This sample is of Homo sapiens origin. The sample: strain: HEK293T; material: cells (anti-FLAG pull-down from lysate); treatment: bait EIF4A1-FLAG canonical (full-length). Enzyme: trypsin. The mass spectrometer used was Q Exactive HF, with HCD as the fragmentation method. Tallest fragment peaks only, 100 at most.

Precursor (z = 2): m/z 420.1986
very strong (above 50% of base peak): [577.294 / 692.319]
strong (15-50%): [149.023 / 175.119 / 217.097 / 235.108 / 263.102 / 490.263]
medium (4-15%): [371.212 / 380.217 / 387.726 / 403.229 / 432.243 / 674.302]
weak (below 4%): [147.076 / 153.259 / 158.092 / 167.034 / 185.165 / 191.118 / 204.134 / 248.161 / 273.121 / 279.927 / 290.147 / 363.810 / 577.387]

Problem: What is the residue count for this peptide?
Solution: The peptide is 7 residues long.

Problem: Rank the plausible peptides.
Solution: FDSSLDR
Match confidence: near certain, 99%

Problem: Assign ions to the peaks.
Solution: 158.092 is y1-NH3; 175.119 is y1; 235.108 is a2; 263.102 is b2; 273.121 is y2-NH3; 290.147 is y2; 403.229 is y3; 490.263 is y4; 577.294 is y5; 692.319 is y6

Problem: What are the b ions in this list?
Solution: b2.

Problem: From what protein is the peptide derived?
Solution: Peptidyl-prolyl cis-trans isomerase FKBP4 (FKBP4, Q02790), residues 67 to 73.

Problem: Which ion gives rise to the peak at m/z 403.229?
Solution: The peak at m/z 403.229 comes from y3, that is, the last 3 residues (LDR), charge 1+.

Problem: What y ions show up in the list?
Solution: y1, y2, y3, y4, y5 and y6.